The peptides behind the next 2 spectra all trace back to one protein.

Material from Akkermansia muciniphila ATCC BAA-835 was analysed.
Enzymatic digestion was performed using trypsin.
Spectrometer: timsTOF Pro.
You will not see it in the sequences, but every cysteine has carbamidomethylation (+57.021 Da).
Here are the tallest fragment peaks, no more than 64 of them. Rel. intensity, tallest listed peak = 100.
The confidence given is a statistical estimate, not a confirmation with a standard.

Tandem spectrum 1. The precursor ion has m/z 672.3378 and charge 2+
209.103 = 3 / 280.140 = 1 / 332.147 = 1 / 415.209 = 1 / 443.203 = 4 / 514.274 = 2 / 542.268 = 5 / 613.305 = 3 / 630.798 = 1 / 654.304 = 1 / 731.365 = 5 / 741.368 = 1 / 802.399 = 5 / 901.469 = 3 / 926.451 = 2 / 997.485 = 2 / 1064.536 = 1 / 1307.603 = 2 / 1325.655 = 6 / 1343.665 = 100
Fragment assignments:
731.365: y8
802.399: y9
901.469: y10
1064.536: y11
209.103: b2
280.140: b3
443.203: b4
542.268: b5
613.305: b6
741.368: b8
926.451: b10
997.485: b11
415.209: a4
514.274: a5
1343.665: precursor
Peptide call: HAAYVAGANAAAEK
Posterior probability: 0.99

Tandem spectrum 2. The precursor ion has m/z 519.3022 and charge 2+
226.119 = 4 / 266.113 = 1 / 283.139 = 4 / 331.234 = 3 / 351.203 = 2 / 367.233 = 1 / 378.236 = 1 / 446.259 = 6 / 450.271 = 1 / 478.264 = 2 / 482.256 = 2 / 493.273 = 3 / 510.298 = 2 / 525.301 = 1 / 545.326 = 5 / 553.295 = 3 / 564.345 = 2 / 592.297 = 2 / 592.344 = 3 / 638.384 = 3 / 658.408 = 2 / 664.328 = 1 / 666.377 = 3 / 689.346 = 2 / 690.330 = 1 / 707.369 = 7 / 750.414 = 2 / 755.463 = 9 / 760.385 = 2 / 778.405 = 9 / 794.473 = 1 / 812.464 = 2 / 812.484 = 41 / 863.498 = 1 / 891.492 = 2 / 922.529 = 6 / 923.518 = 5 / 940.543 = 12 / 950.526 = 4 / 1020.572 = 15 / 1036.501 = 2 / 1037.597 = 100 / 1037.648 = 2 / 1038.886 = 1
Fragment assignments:
331.234: y3
446.259: y4
545.326: y5
658.408: y6
755.463: y7
378.236: y7(2+)
812.484: y8
940.543: y9
226.119: b2
283.139: b3
493.273: b5
592.344: b6
707.369: b7
778.405: b8
891.492: b9
794.473: y8-18
922.529: y9-18
923.518: y9-17
266.113: b3-17
760.385: b8-18
564.345: a6
750.414: a8
863.498: a9
510.298: precursor-18(2+)
1037.597: precursor
367.233: internal-GPLV
Peptide call: PQGPLVDAIK
Posterior probability: 0.99

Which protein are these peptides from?
Superoxide dismutase (Amuc_1592, B2ULM5).

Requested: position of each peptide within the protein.
HAAYVAGANAAAEK (46-59), PQGPLVDAIK (105-114).

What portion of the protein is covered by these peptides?
Coverage by residue: 24 of 214 (11%).